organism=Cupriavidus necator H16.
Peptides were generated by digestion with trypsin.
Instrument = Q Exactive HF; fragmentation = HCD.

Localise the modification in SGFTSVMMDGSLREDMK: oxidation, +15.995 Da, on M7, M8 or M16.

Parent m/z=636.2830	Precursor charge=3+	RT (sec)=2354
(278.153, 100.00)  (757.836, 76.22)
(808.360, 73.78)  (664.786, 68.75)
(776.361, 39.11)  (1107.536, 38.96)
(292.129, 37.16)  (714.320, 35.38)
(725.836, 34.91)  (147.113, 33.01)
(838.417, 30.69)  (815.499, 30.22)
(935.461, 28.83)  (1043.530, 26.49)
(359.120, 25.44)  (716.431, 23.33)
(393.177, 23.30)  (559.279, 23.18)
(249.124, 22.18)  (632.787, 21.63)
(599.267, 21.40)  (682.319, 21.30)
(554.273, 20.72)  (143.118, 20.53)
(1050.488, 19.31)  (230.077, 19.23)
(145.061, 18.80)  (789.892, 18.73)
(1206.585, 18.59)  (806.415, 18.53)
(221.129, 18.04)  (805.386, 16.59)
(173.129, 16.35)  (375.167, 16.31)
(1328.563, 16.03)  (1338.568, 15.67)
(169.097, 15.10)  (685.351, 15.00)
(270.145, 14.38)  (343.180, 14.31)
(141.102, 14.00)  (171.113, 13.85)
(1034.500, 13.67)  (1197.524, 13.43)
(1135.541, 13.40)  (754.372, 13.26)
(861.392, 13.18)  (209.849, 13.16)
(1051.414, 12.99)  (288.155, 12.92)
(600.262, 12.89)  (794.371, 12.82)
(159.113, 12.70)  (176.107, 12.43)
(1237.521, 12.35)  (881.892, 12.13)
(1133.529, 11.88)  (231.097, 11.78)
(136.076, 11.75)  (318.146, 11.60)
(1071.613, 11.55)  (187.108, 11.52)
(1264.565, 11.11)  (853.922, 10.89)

y10 2+ at 599.267 and y10 at 1197.524 can be explained by M8 but not by M7. Take y2 at 278.153, y8 at 935.461 and y9 at 1050.488: this evidence fits M8 and not M16. The site of modification is M8; the peptide is SGFTSVMM[Oxidation]DGSLREDMK.

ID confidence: 0.99
Identified fragments:
y1 +K 147.113
y2 +M 278.153
y8 935.461
y9 +D 1050.488
y10 +M[Oxidation] 1197.524
y10 2+ 599.267
y11 +M 1328.563
y11 2+ 664.786
y12 2+ +V 714.320
y14 2+ +TS 808.360
y15 2+ +F 881.892
b2 +SG 145.061
b3 +F 292.129
b4 +T 393.177
b14 2+ 757.836
y10-CH4SO 1133.529
y11-CH4SO 1264.565
y11-CH4SO 2+ 632.787
y12-CH4SO 2+ 682.319
y14-CH4SO 2+ 776.361
b4-H2O 375.167
SV-CO internal 159.113
SV-H2O internal 169.097
SV internal 187.108
FT-CO internal 221.129
FT internal 249.124
TSV-H2O internal 270.145
TSV internal 288.155
SVM internal 318.146